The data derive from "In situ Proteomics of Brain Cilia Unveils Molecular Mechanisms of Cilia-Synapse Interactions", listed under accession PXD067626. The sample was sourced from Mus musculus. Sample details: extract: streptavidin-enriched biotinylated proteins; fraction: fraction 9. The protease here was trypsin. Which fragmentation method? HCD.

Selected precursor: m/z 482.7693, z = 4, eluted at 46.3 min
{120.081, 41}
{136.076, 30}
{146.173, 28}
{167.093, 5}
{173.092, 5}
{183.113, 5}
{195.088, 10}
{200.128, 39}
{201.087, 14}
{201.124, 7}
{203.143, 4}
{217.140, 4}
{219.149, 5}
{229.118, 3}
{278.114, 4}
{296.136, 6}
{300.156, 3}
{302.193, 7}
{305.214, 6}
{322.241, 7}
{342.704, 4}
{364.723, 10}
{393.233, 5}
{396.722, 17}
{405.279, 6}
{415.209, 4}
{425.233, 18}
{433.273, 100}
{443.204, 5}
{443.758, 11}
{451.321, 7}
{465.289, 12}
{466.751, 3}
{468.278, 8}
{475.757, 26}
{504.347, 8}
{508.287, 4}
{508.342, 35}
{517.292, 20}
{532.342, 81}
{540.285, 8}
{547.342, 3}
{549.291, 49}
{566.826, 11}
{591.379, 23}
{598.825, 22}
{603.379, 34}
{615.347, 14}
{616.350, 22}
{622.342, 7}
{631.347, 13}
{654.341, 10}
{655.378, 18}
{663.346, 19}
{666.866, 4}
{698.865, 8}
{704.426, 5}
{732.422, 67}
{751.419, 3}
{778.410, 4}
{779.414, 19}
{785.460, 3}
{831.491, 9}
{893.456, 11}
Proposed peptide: (tmtpro)-QVAEVFTGHM(ox)GK(tmtpro) [high, 99%]
Formula: C73[13C]14H140N18[15N]4O24S
Precursor error: -0.1 ppm
Intensity explained: 75%
Backbone bonds with an ion: 11 of 11
Protein: ATP synthase F(1) complex catalytic subunit beta, mitochondrial (Atp5f1b, P56480)
Location: 469-480
Measured neutral mass: 1927.048 Da
Peaks accounted for:
{120.081, 41} immonium F
{136.076, 30} ?
{146.173, 28} ?
{167.093, 5} internal GH-CO
{173.092, 5} internal AE-CO
{183.113, 5} ?
{195.088, 10} internal GH
{200.128, 39} ?
{201.087, 14} internal AE
{201.124, 7} internal EV-CO
{203.143, 4} ?
{217.140, 4} ?
{219.149, 5} ?
{229.118, 3} internal EV
{278.114, 4} ?
{296.136, 6} internal TGH
{300.156, 3} internal VAE
{302.193, 7} ?
{305.214, 6} tag ion
{322.241, 7} ?
{342.704, 4} ?
{364.723, 10} y4-CH4SO^2
{393.233, 5} y5-CH4SO^2
{396.722, 17} y4^2
{405.279, 6} a1
{415.209, 4} ?
{425.233, 18} y5^2
{433.273, 100} b1
{443.204, 5} internal FTGH
{443.758, 11} y6-CH4SO^2
{451.321, 7} y1
{465.289, 12} ?
{466.751, 3} y6-H2O^2
{468.278, 8} ?
{475.757, 26} y6^2
{504.347, 8} a2
{508.287, 4} ?
{508.342, 35} y2
{517.292, 20} y7-CH4SO^2
{532.342, 81} b2
{540.285, 8} y7-H2O^2
{547.342, 3} ?
{549.291, 49} y7^2
{566.826, 11} y8-CH4SO^2
{591.379, 23} y3-CH4SO
{598.825, 22} y8^2
{603.379, 34} b3
{615.347, 14} ?
{616.350, 22} ?
{622.342, 7} ?
{631.347, 13} y9-CH4SO^2
{654.341, 10} y9-H2O^2
{655.378, 18} y3
{663.346, 19} y9^2
{666.866, 4} y10-CH4SO^2
{698.865, 8} y10^2
{704.426, 5} a4
{732.422, 67} b4
{751.419, 3} ?
{778.410, 4} ?
{779.414, 19} ?
{785.460, 3} y5-CH4SO
{831.491, 9} b5
{893.456, 11} ?